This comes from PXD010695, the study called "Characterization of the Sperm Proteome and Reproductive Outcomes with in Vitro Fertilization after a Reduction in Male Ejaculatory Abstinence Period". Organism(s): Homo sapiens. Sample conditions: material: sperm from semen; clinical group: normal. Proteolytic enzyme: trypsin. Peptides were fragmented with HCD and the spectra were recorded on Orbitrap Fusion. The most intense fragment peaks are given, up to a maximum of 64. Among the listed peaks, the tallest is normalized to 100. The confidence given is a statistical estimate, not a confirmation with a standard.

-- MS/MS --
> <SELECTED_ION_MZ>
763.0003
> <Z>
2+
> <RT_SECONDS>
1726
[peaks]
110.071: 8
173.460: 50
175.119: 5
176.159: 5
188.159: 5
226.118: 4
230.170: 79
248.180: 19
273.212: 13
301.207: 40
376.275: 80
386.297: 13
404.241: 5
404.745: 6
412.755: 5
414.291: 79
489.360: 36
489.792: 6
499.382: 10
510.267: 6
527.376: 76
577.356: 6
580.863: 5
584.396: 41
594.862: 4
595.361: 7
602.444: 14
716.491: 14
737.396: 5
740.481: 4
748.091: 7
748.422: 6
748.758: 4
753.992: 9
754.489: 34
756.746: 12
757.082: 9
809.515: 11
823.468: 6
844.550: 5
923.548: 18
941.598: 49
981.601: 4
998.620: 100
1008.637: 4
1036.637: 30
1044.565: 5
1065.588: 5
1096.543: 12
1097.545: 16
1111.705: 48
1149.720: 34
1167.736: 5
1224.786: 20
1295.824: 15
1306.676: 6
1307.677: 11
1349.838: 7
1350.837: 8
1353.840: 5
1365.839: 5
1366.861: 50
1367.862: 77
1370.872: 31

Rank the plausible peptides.
(tmt)-ALLGPQNLIK(tmt) (near certain)

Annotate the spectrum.
internal-PQ = 226.12, intact tag = 230.17, a1 = 273.21, b1 = 301.21, y1 = 376.28, a2 = 386.30, b2 = 414.29, y2 = 489.36, a3 = 499.38, b3 = 527.38, b4 = 584.40, y3 = 602.44, y4 = 716.49, p-H2O++ = 753.99, p-NH3++ = 754.49, b6 = 809.52, y5 = 844.55, b7 = 923.55, y6 = 941.60, y7-NH3 = 981.60, y7 = 998.62, a8 = 1008.64, b8 = 1036.64, y8 = 1111.71, b9 = 1149.72, y9 = 1224.79

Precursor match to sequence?
Theoretical m/z 762.9975; mass error +3.6 ppm.

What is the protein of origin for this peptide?
Rho guanine nucleotide exchange factor 37 (ARHGEF37, A1IGU5), residues 353 to 362.

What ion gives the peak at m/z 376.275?
What appears at m/z 376.275 is y1, namely the last residue (K), charge 1+.